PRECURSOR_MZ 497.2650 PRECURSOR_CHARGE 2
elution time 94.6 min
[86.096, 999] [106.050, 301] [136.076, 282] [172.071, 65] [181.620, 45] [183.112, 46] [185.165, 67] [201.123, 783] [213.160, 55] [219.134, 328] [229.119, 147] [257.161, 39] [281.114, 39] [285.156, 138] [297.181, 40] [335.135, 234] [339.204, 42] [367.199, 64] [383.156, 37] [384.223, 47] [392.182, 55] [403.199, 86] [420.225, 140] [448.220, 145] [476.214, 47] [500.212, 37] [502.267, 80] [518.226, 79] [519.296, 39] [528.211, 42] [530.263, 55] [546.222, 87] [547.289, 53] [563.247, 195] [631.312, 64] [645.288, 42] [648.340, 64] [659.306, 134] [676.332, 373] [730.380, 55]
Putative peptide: DLYGNIVLS (0.99)
Chemical formula: C45H72N10O15
Calculated mass: 992.5179 Da
Explained intensity: 79%
Cleavages seen: 6 of 8
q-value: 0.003
Precursor neutral mass: 992.515 Da
Specificity: one end was not made by the enzyme
Order not shown by the fragments: D1-L2, G4-N5
Fragment assignments: L/I immonium at 86.096; y1 at 106.050; Y immonium at 136.076; int. GN at 172.071; int. IV-CO at 185.165; a2 at 201.123; int. IV at 213.160; y2 at 219.134; b2 at 229.119; int. GNI at 285.156; int. YGN at 335.135; int. GNIV at 384.223; b3 at 392.182; int. LYGN at 448.220; b5-NH3 at 546.222; b5 at 563.247; a6 at 648.340; b6-NH3 at 659.306; b6 at 676.332

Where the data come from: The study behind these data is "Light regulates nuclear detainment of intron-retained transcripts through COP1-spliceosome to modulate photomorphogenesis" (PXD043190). The material is from Arabidopsis thaliana. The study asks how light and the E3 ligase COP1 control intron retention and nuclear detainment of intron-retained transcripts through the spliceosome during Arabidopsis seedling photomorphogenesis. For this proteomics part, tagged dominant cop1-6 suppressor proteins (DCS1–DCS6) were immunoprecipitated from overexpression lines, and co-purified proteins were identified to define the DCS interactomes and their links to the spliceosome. Sample conditions: genotype: DCS1 overexpression (YFP tag); treatment: immunoprecipitation bait DCS1 (YFP tag). Enzymatic digestion was performed using trypsin. Note that the data were acquired on Orbitrap Fusion with HCD fragmentation.